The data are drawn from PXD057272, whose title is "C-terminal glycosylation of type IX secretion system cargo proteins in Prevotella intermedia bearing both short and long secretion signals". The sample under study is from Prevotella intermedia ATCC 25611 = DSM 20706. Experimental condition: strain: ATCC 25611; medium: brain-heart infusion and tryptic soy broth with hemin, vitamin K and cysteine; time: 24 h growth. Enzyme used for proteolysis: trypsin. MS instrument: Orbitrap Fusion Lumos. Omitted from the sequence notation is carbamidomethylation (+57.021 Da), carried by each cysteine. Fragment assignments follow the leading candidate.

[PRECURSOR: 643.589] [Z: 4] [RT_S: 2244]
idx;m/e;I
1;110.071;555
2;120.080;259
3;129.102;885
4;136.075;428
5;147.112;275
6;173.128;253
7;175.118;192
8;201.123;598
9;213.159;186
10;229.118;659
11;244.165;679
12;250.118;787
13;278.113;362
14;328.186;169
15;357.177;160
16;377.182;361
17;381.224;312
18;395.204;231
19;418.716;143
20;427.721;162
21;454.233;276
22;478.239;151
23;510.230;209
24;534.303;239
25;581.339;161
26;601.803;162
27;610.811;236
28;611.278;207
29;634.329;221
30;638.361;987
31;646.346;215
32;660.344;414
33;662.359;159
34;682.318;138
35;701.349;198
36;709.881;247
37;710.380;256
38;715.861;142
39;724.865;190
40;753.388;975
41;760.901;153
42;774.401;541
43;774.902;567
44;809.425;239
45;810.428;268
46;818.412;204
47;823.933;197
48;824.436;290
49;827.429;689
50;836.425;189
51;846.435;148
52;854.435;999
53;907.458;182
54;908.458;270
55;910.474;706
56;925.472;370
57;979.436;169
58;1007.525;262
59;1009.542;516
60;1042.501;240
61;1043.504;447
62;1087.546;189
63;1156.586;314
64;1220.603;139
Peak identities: 147.112 -> y1 +K, 244.165 -> y2 +P, 381.224 -> y3 +H, 581.339 -> y5 +SI, 638.361 -> y6 +G, 753.388 -> y7 +D, 854.435 -> y8 +T, 427.721 -> y8^2, 925.472 -> y9 +A, 229.118 -> b2 +VE, 357.177 -> b3 +Q, 701.349 -> b6 +KTD, 979.436 -> b8 +YD, 1220.603 -> b10 +KL, 610.811 -> b10^2, 660.344 -> b11^2 +V, 709.881 -> b12^2 +V, 774.401 -> b13^2 +E, 823.933 -> b14^2 +V, 129.102 -> y1-H2O, 836.425 -> y8-H2O, 418.716 -> y8-H2O^2, 907.458 -> y9-H2O, 454.233 -> y9-H2O^2, 601.803 -> b10-H2O^2, 1087.546 -> b20-NH3^2, 201.123 -> a2, 213.159 -> internal-LV, 328.186 -> internal-VVE, 395.204 -> internal-GSIH, 110.071 -> immonium H, 136.075 -> immonium Y, 710.380 -> b12^2 isotope, 774.902 -> b13^2 isotope, 824.436 -> b14^2 isotope
Peptide: VEQKTDYDKLVVEVATDGSIHPK, very high, 99%
Modified residues: none
Elemental formula: C113H183N29O39
Calculated monoisotopic mass: 2570.3228 Da
Explained intensity: 61%
Bond coverage: 16 of 22
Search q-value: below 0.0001
Taxon: Prevotella intermedia
Precursor neutral mass: 2570.327 Da
Residues whose order the peaks leave open: V1-E2, K4-D6, Y7-D8, K9-L10, S19-I20